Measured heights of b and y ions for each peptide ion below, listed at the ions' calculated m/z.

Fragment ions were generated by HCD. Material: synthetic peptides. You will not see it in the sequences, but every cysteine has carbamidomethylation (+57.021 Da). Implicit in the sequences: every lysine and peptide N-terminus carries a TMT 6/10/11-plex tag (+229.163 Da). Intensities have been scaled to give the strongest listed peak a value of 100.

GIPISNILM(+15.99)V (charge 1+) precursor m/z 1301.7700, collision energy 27
287.192	5	b1
378.206	4	y3
400.276	82	b2
497.328	7	b3
610.413	52	b4
697.445	27	b5
811.488	48	b6
902.502	66	y8
924.572	100	b7
1015.586	4	y9
1037.656	89	b8
1184.691	37	b9

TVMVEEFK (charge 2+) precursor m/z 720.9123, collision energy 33
331.218	77	b1
376.276	55	y1
430.286	93	b2
523.344	72	y2
561.327	100	b3
652.387	55	y3
660.395	58	b4
781.429	92	y4
789.438	58	b5
880.498	70	y5
918.480	73	b6
1011.538	93	y6
1065.549	30	b7
1110.607	55	y7

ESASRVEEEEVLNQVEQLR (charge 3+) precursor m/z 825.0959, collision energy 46
175.119	86	y1
288.203	16	y2
359.213	30	b1
380.711	17	b5^2
386.719	3	y6^2
416.262	34	y3
446.245	29	b2
494.767	14	b7^2
517.282	36	b3
545.304	28	y4
559.288	19	b8^2
604.314	18	b4
623.809	33	b9^2
644.373	13	y5
688.331	100	b10^2
737.865	35	b11^2
743.381	57	y12^2
760.415	2	b5
772.431	10	y6
794.407	19	b12^2
851.428	19	b13^2
886.474	14	y7
915.458	3	b14^2
999.558	10	y8
1098.627	7	y9
1117.569	3	b8
1227.669	4	y10
1246.611	3	b9
1356.712	3	y11
1375.654	5	b10
1474.722	2	b11
1485.754	3	y12